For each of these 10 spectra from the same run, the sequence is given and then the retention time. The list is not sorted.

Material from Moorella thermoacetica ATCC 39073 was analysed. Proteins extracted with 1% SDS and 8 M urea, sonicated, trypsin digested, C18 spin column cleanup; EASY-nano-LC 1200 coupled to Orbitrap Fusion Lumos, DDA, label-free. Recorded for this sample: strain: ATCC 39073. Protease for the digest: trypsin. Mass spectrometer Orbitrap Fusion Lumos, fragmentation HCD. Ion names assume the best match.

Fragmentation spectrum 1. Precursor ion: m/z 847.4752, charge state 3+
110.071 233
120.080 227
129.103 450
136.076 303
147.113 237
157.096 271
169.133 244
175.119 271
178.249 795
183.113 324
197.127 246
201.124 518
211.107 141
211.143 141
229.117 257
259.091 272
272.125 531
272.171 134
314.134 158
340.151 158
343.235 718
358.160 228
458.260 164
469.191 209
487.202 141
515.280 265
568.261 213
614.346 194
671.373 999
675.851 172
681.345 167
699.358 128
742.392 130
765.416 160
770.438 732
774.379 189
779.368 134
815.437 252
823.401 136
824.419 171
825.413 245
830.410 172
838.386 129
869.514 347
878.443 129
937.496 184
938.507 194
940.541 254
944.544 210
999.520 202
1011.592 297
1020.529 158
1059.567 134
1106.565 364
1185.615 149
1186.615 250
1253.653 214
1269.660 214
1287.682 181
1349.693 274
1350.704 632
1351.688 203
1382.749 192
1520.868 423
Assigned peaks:
y_1 +K	147.11
y_3 +PV	343.24
y_4 +D	458.26
y_5 +G	515.28
y_6 +V	614.35
y_7 +G	671.37
y_8 +V	770.44
y_9 +V	869.51
y_10 +A	940.54
y_11 +A	1011.59
y_16	1520.87
b_2 +EV	229.12
b_3 +E	358.16
b_4 +E	487.20
b_6 +VL	699.36
b_9 +LAH	1020.53
b_12 +PAV	1287.68
b_14^2 +LE	765.42
y_1-H2O	129.10
b_2-H2O	211.11
b_3-H2O	340.15
b_4-H2O	469.19
b_5-H2O	568.26
b_6-H2O	681.35
b_12-H2O	1269.66
b_13-H2O	1382.75
a_2	201.12
VG internal	157.10
PV-CO internal	169.13
PV internal	197.13
EE internal	259.09
EAA internal	272.13
imm H	110.07
Peptide matches: {"EVEEVLLAHPAVLEAAVVGVGDPVK": "99%"}
Recorded at 102.2 min

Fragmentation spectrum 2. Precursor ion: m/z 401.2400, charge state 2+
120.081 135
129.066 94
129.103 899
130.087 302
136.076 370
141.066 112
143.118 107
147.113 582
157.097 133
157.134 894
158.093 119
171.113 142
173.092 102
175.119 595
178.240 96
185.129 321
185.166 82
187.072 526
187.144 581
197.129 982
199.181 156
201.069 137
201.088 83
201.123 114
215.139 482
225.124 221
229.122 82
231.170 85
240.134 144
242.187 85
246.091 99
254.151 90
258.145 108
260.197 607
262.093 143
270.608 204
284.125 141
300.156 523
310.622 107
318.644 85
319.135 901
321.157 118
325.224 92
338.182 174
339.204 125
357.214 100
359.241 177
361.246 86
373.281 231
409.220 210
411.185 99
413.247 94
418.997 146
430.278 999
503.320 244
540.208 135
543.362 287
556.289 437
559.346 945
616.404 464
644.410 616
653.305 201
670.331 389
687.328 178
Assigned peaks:
y_1 +K	147.11
y_2 +I	260.20
y_3 +I	373.28
y_5 +GE	559.35
b_3 +ELG	300.16
y_1-H2O	129.10
y_1-NH3	130.09
y_2-H2O	242.19
b_2-H2O	225.12
b_4-H2O	411.19
a_2	215.14
Peptide matches: {"ELGEIIK": "99%"}
Recorded at 35.9 min

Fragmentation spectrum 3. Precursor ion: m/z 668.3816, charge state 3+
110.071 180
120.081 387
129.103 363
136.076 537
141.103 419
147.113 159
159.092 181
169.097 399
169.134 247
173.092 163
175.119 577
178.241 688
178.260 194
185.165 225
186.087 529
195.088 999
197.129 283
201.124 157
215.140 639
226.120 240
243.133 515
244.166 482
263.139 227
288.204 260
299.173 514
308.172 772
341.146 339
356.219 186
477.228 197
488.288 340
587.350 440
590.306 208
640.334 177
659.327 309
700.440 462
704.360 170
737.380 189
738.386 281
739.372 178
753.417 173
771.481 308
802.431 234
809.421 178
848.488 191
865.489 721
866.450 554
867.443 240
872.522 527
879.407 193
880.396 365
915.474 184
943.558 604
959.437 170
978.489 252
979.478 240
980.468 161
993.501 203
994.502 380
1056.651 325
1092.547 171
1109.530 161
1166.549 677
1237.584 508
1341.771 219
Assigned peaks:
y_1 +R	175.12
y_2 +L	288.20
y_4 +AE	488.29
y_5 +V	587.35
y_6 +L	700.44
y_7 +A	771.48
y_8 +T	872.52
y_9 +A	943.56
y_10 +L	1056.65
y_13 +DGI	1341.77
y_16^2 +PEK	848.49
b_2 +GH	195.09
b_3 +I	308.17
PEKDGI internal	640.33
imm H	110.07
Peptide matches: {"GHIPEKDGILATALVAELR": "99%"}
Recorded at 80.4 min

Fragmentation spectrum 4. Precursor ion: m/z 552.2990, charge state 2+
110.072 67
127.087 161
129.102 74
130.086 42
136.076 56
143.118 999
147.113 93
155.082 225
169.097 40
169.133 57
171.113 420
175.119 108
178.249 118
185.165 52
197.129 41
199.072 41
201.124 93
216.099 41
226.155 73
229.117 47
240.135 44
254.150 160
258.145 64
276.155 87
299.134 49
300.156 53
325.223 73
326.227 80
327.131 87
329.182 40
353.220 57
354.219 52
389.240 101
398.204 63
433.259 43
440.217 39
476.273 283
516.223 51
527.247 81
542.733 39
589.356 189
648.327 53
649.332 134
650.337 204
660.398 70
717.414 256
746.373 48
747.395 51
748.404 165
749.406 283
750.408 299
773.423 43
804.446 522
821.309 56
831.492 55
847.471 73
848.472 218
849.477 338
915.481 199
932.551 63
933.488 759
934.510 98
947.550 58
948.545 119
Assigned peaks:
y_1 +K	147.11
y_2 +E	276.16
y_3 +L	389.24
y_4 +S	476.27
y_5 +L	589.36
y_6 +A	660.40
y_7 +G	717.41
y_8 +S	804.45
y_9 +E	933.49
b_2 +AV	171.11
b_3 +E	300.16
y_1-H2O	129.10
y_1-NH3	130.09
y_2-H2O	258.15
y_9-H2O	915.48
a_2	143.12
LS internal	201.12
SGA internal	216.10
VE internal	229.12
SGAL internal	329.18
Peptide matches: {"AVESGALSLEK": "99%"}
Recorded at 34.1 min

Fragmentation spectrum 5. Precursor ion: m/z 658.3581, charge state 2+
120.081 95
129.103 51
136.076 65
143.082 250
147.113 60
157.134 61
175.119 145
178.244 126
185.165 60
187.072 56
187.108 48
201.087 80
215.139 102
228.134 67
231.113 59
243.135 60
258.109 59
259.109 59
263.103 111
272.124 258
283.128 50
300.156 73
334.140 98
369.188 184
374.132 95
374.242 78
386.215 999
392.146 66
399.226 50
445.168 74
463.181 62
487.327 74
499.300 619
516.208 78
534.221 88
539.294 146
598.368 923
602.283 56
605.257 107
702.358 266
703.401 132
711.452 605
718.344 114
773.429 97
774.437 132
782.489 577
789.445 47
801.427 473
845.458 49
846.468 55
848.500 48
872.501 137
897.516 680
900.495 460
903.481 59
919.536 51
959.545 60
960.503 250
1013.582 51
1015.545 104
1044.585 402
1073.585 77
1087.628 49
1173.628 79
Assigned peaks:
y_1 +R	175.12
y_4 +PGG	386.22
y_5 +I	499.30
y_6 +V	598.37
y_7 +L	711.45
y_8 +A	782.49
y_9 +D	897.52
y_10 +F	1044.59
y_11 +E	1173.63
b_2 +AA	143.08
b_3 +E	272.12
b_5 +FD	534.22
b_6 +A	605.26
b_7 +L	718.34
y_4-NH3	369.19
b_5-H2O	516.21
DA internal	187.07
AE internal	201.09
FD internal	263.10
DAL internal	300.16
FDA internal	334.14
EFD-H2O internal	374.13
EFD internal	392.15
DALV internal	399.23
AEFD internal	463.18
imm F	120.08
Peptide matches: {"AAEFDALVIPGGR": "90%"}
Further peaks fit a co-eluting peptide: AVRPDYVVLGEASELNLK [z=3] - y_1 147.11, y_3 374.24, y_4 487.33, b_5 539.29, b_6 702.36, y_6 703.40, y_7 774.44, b_7 801.43, b_8 900.50, y_8 903.48, y_9 960.50, b_9 1013.58, y_10 1073.59
Recorded at 78.3 min

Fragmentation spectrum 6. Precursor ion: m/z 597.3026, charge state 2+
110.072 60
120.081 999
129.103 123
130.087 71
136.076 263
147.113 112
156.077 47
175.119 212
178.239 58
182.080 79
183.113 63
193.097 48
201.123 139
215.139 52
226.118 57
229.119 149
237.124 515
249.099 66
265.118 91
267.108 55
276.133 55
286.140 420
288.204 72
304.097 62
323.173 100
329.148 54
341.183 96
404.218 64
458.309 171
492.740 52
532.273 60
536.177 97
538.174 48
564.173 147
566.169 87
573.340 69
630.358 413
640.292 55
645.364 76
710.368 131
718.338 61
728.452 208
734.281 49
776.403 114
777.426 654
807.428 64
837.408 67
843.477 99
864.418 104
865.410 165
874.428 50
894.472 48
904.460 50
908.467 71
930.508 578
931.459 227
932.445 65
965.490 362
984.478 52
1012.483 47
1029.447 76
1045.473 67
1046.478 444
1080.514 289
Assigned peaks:
y_1 +R	175.12
y_4 +EEV	532.27
y_5 +I	645.36
y_6 +M	776.40
y_7 +Q	904.46
imm F	120.08
Peptide matches: {"AAFQMIEEVR": "99%"}
Recorded at 70.4 min

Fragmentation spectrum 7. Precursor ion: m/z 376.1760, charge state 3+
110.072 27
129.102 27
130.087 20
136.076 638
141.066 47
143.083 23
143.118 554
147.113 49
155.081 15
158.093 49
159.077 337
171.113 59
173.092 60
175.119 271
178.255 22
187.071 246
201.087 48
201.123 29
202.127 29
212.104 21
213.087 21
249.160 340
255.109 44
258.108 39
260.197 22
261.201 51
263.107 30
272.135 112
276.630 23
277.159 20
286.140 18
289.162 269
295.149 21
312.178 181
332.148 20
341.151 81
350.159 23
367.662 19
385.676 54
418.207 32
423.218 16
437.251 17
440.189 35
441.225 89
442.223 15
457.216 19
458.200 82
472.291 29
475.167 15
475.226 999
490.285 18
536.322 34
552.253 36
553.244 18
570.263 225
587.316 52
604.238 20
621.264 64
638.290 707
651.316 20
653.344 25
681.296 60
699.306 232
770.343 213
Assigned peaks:
y_1 +R	175.12
y_2 +H	312.18
y_3 +E	441.23
y_4 +E	570.26
y_5 +E	699.31
y_5^2	350.16
y_6 +A	770.34
y_6^2	385.68
b_2 +GL	171.11
b_3 +D	286.14
y_1-NH3	158.09
y_2-NH3	295.15
y_4-H2O	552.25
y_4-H2O^2	276.63
y_5-H2O	681.30
y_5-H2O^2	341.15
a_2	143.12
DAA internal	258.11
imm H	110.07
Peptide matches: {"GLDAAEEEHR": "99%"}
Recorded at 13.8 min

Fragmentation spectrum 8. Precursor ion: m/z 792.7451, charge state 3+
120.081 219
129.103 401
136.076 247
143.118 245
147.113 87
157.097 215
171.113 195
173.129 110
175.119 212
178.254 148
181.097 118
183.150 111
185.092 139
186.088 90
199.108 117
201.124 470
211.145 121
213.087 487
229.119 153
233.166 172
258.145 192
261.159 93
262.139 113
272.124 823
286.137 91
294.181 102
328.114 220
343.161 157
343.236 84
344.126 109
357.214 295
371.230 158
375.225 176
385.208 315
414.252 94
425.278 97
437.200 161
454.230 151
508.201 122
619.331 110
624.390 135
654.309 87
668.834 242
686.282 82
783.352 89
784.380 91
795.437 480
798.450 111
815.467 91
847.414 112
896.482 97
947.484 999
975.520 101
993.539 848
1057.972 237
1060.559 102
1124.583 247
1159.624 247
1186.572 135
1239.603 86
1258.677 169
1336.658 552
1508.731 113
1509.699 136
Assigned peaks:
y_1 +K	147.11
y_2 +D	262.14
y_3 +I	375.23
y_7	795.44
y_8 +T	896.48
y_9 +P	993.54
y_10 +M	1124.58
y_11 +D	1239.60
y_12 +P	1336.66
y_12^2	668.83
b_2 +GV	157.10
b_3 +D	272.12
b_4 +I	385.21
y_3-H2O	357.21
y_9-H2O	975.52
a_2	129.10
SLG internal	258.15
IGD internal	286.14
DPD internal	328.11
GIGD internal	343.16
PDM internal	344.13
ISLG internal	371.23
Peptide matches: {"GVDIISLGIGDPDMPTPSHVIDK": "99%"}
Recorded at 90.8 min

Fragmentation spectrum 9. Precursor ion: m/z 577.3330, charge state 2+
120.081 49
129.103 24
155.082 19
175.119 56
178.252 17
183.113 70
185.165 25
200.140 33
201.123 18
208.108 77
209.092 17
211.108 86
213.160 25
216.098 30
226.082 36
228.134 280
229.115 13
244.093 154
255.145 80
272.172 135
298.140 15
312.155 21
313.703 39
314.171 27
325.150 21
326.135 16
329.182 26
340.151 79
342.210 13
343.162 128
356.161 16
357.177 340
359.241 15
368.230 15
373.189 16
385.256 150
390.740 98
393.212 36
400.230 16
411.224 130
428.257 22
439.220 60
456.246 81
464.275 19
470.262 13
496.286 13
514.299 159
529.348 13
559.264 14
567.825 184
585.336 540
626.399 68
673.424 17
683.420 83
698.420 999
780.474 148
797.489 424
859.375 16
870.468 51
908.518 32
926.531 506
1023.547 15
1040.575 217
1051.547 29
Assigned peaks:
y_1 +R	175.12
y_2 +P	272.17
y_3 +I	385.26
y_4 +E	514.30
y_5 +A	585.34
y_6 +L	698.42
y_7 +V	797.49
y_8 +E	926.53
y_9 +N	1040.58
b_2 +IN	228.13
b_3 +E	357.18
b_4 +V	456.25
y_2-NH3	255.15
y_3-NH3	368.23
y_4-H2O	496.29
y_8-H2O	908.52
y_9-NH3	1023.55
b_2-NH3	211.11
b_3-NH3	340.15
b_4-NH3	439.22
a_2	200.14
a_3	329.18
VL-CO internal	185.17
VL internal	213.16
NE-CO internal	216.10
NE-H2O internal	226.08
NE internal	244.09
LAE internal	314.17
NEV-H2O internal	325.15
NEV internal	343.16
AEIP internal	411.22
Peptide matches: {"INEVLAEIPR": "99%"}
Further peaks fit a co-eluting peptide: QPFPGPGLAIR [z=2] - y_3 359.24, b_3 373.19, y_5 529.35, y_6 626.40, y_7 683.42, y_8 780.47
Recorded at 64.2 min

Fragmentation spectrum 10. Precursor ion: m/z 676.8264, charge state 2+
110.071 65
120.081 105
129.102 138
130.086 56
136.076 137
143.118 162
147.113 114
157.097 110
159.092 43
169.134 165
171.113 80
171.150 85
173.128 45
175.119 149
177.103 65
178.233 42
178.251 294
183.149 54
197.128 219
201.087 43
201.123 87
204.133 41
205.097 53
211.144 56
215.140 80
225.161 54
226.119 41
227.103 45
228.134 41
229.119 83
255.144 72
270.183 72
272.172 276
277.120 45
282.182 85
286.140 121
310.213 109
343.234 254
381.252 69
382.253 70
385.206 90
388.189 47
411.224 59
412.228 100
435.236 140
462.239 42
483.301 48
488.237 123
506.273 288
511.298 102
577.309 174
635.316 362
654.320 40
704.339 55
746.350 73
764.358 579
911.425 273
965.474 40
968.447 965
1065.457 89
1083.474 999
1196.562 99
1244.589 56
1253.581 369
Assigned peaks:
y_1 +R	175.12
y_2 +P	272.17
y_3 +Y	435.24
y_4 +A	506.27
y_5 +E	635.32
y_6 +E	764.36
y_7 +F	911.43
y_8 +G	968.45
y_9 +D	1083.47
y_10 +L	1196.56
y_11 +G	1253.58
b_2 +VG	157.10
b_3 +L	270.18
b_4 +D	385.21
y_2-NH3	255.14
y_6-H2O	746.35
y_9-H2O	1065.46
a_2	129.10
GL-CO internal	143.12
GL internal	171.11
GF-CO internal	177.10
EA internal	201.09
LD-CO internal	201.12
GF internal	205.10
LD internal	229.12
FE internal	277.12
GLD internal	286.14
imm F	120.08
imm Y	136.08
Peptide matches: {"VGLDGFEEAYPR": "99%"}
Recorded at 72.3 min